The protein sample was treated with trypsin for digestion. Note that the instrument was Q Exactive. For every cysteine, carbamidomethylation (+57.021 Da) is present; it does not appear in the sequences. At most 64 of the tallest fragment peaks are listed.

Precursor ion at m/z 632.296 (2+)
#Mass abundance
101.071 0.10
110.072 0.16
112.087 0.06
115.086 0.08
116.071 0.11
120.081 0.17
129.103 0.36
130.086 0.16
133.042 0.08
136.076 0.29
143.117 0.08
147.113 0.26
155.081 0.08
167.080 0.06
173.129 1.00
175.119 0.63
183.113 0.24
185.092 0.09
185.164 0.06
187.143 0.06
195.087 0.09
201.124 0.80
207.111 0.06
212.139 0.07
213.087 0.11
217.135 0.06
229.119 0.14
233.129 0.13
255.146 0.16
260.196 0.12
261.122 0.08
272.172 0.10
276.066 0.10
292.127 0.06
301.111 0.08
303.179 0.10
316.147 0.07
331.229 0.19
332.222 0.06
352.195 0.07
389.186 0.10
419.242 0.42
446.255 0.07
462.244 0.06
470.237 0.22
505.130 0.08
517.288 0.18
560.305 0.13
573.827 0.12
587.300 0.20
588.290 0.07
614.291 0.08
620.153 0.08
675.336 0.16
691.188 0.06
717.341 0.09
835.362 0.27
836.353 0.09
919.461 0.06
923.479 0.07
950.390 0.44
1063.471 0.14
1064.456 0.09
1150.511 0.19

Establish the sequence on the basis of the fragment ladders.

Precursor m/z = 632.296, charge = 2+, neutral mass = 1262.577 Da.

Start at 19.018 (water plus a proton) and follow the y series from the C-terminus:
y1 147.113: +128.095 = K
y2 260.196: +113.083 = L/I
y3 331.229: +71.033 = A
y4 446.255: +115.026 = D
y5 560.305: +114.050 = N
y6 675.336: +115.031 = D
y7 835.362: +160.026 = C(+57.02)
y8 950.390: +115.028 = D
y9 1063.471: +113.081 = L/I
y10 1150.511: +87.040 = S
Taking the last y ion from MH+ leaves 113.07 = L/I

The matched sequence, ISLDCDNDALK, has a theoretical mass of 1262.581 Da. These steps cannot tell L from I.

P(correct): 99%
Fragment matches: y1 147.113 | y2 260.196 | y3 331.229 | y4 446.255 | y5 560.305 | y6 675.336 | y7 835.362 | y8 950.390 | y9 1063.471 | y10 1150.511 | b2 201.124 | y1-H2O 129.103 | y1-NH3 130.086 | b2-H2O 183.113 | a2 173.129 | int(LD) 229.119 | int(DC) 276.066 | immonium C(cam) 133.042